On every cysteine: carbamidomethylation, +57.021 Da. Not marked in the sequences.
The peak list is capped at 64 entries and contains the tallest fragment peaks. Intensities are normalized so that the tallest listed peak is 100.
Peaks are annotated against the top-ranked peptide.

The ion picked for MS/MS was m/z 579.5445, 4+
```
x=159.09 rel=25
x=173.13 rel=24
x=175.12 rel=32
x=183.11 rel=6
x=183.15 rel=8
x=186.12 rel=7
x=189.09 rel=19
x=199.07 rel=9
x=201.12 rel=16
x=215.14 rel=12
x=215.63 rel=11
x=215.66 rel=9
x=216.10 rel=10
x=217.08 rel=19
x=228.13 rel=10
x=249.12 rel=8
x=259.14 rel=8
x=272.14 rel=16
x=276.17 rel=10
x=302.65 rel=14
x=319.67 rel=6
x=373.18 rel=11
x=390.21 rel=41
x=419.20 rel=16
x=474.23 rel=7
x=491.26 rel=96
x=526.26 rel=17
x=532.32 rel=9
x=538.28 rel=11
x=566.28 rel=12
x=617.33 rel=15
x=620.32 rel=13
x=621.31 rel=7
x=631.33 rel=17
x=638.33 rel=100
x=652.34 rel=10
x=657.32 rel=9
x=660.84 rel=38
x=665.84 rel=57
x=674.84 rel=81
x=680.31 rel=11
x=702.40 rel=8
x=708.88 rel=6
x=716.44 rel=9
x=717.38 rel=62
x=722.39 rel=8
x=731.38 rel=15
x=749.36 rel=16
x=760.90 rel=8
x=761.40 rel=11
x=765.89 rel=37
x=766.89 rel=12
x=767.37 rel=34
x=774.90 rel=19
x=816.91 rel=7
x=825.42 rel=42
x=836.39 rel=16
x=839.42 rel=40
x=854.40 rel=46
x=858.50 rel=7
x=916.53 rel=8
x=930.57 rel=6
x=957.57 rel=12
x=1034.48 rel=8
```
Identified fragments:
175.12	y1 +R
276.17	y2 +T
390.21	y3 +N
491.26	y4 +T
638.33	y5 +F
319.67	y5++
767.37	y6 +E
854.40	y7 +S
272.14	b2 +RD
419.20	b3 +F
566.28	b4 +F
680.31	b5 +N
526.26	b8++ +TNR
631.33	b10++ +PI
674.84	b11++ +S
731.38	b12++ +I
774.90	b13++ +S
839.42	b14++ +E
259.14	y2-NH3
373.18	y3-NH3
474.23	y4-NH3
620.32	y5-H2O
621.31	y5-NH3
749.36	y6-H2O
836.39	y7-H2O
1034.48	b8-NH3
665.84	b11-H2O++
765.89	b13-H2O++
173.13	internal IS-CO
183.11	internal IS-H2O
189.09	internal SE-CO
199.07	internal SE-H2O
201.12	internal IS
216.10	internal NT
217.08	internal SE
249.12	internal FT
Ranking:
1. RDFFNTNRPISISEFTNTR 99%
Mods: none
Error: +1.5 ppm
Matched intensity: 70%
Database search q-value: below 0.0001
Taxon: Echinococcus multilocularis
Observed mass: 2314.149 Da
Order taken from the database: R1-D2, T6-R8, P9-I10

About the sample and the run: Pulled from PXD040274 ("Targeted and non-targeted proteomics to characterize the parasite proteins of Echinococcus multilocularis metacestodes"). Species of origin: Echinococcus multilocularis. Recorded for this sample: material: metacestode vesicle tissue; method: nanoLC C18, Q Exactive, data-dependent label-free. Peptides were generated by digestion with trypsin. Frag. method: HCD.